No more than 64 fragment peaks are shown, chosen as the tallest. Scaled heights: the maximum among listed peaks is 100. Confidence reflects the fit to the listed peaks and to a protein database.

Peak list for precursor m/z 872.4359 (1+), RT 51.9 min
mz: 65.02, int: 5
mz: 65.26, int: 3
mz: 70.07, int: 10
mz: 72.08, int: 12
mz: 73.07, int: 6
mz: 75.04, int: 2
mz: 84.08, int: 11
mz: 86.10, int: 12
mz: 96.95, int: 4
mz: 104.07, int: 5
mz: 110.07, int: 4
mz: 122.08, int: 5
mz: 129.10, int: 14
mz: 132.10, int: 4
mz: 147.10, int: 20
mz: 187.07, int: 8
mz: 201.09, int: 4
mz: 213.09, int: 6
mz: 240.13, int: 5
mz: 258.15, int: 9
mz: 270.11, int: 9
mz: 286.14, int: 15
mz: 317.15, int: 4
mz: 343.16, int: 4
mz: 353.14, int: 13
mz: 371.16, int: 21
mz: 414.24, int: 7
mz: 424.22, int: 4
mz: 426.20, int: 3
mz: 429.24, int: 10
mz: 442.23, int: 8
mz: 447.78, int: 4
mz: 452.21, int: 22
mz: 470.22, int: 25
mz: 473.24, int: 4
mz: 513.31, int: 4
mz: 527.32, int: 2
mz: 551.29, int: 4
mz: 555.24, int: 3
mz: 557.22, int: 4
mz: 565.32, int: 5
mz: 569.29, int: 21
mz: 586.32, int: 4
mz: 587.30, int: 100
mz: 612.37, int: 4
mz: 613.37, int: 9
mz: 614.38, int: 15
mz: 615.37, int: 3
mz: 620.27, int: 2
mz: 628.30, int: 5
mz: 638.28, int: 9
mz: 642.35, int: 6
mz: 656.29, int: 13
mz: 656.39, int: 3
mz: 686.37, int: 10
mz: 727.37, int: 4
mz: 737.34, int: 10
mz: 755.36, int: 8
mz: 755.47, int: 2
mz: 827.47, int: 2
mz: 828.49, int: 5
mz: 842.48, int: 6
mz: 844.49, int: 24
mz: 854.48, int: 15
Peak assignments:
y6	587.30
y7	686.37
b2	187.07
b3	286.14
b6	555.24
b7	656.29
b8	755.36
y6-H2O	569.29
b7-H2O	638.28
b8-H2O	737.34
a3	258.15
a7	628.30
a8	727.37
int PDG	270.11
int PDGT	371.16
int PDGTV	470.22
Imm-P	70.07
Imm-V	72.08
Potential peptides:
  GEVPDGTVV 99%
Mods: none; Mass error: -0.1 ppm; Intensity explained: 48%; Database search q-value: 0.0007; From protein: Runt-related transcription factor 2 (RUNX2, Q13950); Position in protein: 146-154; Precursor neutral mass: 871.429 Da

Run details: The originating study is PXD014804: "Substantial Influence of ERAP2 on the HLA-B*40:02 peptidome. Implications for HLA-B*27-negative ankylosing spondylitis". This one is from Homo sapiens. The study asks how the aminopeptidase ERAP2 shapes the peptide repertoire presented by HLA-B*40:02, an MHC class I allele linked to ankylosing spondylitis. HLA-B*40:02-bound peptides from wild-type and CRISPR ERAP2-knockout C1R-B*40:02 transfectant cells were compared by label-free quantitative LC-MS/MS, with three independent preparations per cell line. Conditions of this sample: strain: HMy2.C1R transfected with HLA-B*40:02; material: B lymphoblastoid cells; extract: HLA class I-bound peptides (W6/32 immunoaffinity, acid elution). No digest: the peptides were measured without adding a protease. Spectra were acquired by HCD fragmentation; the instrument was Q Exactive.